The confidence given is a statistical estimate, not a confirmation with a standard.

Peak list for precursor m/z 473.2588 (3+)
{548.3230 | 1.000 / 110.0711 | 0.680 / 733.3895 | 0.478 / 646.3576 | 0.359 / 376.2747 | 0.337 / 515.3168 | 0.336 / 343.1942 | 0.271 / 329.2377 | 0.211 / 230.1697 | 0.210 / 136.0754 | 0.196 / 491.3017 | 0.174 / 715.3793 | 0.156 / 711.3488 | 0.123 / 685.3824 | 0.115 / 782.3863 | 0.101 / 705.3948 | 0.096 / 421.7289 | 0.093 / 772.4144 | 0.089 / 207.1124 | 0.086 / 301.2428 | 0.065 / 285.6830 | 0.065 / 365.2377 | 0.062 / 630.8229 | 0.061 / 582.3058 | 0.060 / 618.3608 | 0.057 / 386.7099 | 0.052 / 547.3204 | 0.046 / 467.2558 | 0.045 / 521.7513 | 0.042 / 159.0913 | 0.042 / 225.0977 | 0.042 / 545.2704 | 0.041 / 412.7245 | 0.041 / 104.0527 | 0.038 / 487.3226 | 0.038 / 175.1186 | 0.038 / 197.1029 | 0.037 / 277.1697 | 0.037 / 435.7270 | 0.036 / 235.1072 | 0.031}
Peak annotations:
104.0527  Imm-M
110.0711  Imm-H
159.0913  Imm-W
197.1029  internal-SH-CO
225.0977  internal-SH
230.1697  cleaved tag
301.2428  a1
329.2377  b1
343.1942  y4++
376.2747  y1
386.7099  y5++
435.7270  b5++
467.2558  precursor-H2O+++
487.3226  a2
491.3017  y2
515.3168  b2
521.7513  b7++
545.2704  y7++
548.3230  y3
618.3608  a3
646.3576  b3
685.3824  y4
705.3948  a4
715.3793  b4-H2O
733.3895  b4
772.4144  y5
Shortlist:
1) [TMT6plex]-VWMSHGDK[TMT6plex] - 99%
Theoretical neutral mass: 1416.7590 Da
Backbone bonds with an ion: 7 of 7
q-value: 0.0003
Organism: Chaetomium thermophilum
Order not shown by the fragments: none

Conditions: The sample analysed here came from Thermochaetoides thermophila. Digestion protease: trypsin. The mass spectrometer used was Q Exactive Plus, with HCD as the fragmentation method.